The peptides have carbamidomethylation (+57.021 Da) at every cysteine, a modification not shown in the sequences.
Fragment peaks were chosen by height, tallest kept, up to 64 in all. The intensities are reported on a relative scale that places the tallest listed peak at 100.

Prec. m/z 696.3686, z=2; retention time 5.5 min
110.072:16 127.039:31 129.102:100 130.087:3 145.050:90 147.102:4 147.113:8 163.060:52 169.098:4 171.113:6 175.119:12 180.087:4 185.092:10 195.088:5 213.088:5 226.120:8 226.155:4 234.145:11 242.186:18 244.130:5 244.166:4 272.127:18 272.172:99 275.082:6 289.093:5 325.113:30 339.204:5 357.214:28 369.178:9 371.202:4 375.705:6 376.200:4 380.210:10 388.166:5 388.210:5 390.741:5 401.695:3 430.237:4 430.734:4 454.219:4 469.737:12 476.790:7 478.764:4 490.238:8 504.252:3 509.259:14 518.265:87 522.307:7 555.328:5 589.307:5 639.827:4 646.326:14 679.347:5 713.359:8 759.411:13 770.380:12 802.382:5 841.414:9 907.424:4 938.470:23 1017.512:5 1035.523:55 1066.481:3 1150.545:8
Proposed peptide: IKDPPAGPSSAHSK
Certainty: near certain, 99%
Competing matches: none
Modified residues: none
Chemical formula: C60H98N18O20
Precursor mass error: +1.6 ppm
Explained intensity: 47%
Bond coverage: 10 of 13
Measured neutral mass: 1390.723 Da
Order taken from the database: P8-A11
Explained peaks: immonium H (110.072); y1-18 (129.102); y1-17 (130.087); y1 (147.113); internal-PAG (226.120); y2 (234.145); b2 (242.186); b3-18 (339.204); b3 (357.214); y3 (371.202); b8-17(2+) (380.210); y10(2+) (469.737); y11-18(2+) (509.259); y11(2+) (518.265); y13(2+) (639.827); y7 (713.359); b8-17 (759.411); y8 (770.380); y9 (841.414); y10 (938.470); y11-18 (1017.512); y11 (1035.523); y12 (1150.545)

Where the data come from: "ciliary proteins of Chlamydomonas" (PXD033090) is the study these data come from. The biological source of the sample is Chlamydomonas reinhardtii. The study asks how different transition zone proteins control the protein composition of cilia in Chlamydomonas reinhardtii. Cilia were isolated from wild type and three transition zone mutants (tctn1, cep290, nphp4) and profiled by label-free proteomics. Cilia isolated by pH shock deciliation and sucrose gradient; RIPA lysis, acetone precipitation, reduction/alkylation, trypsin digestion in SDC; nano-LC C18 (EASY-nLC1200) on Q Exactive HF-X, DDA top 20 HCD; label-free quantification. The sample: strain: 21gr (CC-1690, mt+); genotype: wild type; material: cilia. Cleaved with trypsin. Dissociation method: HCD.